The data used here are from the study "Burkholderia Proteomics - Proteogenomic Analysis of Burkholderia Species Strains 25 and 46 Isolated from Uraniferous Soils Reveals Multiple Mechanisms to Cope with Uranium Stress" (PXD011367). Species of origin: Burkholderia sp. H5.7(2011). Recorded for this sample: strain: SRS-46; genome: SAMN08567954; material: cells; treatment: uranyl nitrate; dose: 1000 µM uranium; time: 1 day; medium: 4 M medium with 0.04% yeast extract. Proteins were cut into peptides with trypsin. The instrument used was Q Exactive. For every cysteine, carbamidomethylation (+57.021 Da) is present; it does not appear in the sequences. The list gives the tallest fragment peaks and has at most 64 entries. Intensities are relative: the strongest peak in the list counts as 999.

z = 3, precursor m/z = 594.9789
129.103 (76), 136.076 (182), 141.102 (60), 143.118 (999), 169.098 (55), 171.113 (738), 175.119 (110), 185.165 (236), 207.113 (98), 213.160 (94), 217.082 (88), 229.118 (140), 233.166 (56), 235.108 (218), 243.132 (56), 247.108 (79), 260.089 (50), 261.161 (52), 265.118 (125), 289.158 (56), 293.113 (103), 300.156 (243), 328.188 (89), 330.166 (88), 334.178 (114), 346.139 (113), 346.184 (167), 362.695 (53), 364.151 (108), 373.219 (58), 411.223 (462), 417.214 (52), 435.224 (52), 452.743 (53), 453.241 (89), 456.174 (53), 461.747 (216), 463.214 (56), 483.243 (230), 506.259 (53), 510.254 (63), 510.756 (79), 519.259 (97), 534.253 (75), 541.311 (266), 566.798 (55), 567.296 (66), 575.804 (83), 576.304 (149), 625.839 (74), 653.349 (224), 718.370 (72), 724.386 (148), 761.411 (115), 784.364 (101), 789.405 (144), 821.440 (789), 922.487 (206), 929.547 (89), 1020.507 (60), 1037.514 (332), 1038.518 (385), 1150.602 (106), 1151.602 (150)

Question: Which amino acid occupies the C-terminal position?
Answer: Arginine (R)

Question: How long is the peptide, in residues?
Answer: Its length is 17 residues.

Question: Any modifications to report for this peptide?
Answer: Nope.

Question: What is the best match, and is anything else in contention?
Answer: GLEYAVIDTPAGLHGNR [99%]

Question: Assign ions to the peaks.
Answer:
m/z 136.076: imm Y
m/z 141.102: PA-CO internal
m/z 143.118: a2
m/z 169.098: PA internal
m/z 171.113: b2
m/z 175.119: y1
m/z 185.165: VI-CO internal
m/z 207.113: YA-CO internal
m/z 213.160: VI internal
m/z 217.082: DT internal
m/z 229.118: ID internal
m/z 235.108: YA internal
m/z 243.132: LE internal
m/z 265.118: EY-CO internal
m/z 293.113: EY internal
m/z 300.156: b3
m/z 328.188: VID internal
m/z 330.166: IDT internal
m/z 334.178: YAV internal
m/z 346.139: EYA-H2O internal
m/z 346.184: y3
m/z 362.695: y7++
m/z 364.151: EYA internal
m/z 411.223: y8++
m/z 452.743: y9-H2O++
m/z 461.747: y9++
m/z 483.243: y4
m/z 506.259: a5
m/z 510.254: y10-H2O++
m/z 510.756: y10-H2O++ 13C
m/z 519.259: y10++
m/z 534.253: b5
m/z 566.798: y11-H2O++
m/z 567.296: y11-H2O++ 13C
m/z 575.804: y11++
m/z 653.349: y6
m/z 724.386: y7
m/z 821.440: y8
m/z 922.487: y9
m/z 1037.514: y10
m/z 1038.518: y10 13C
m/z 1150.602: y11
m/z 1151.602: y11 13C

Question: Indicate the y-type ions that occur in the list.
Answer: y1, y3, y4, y6, y7, y8, y9, y10 and y11.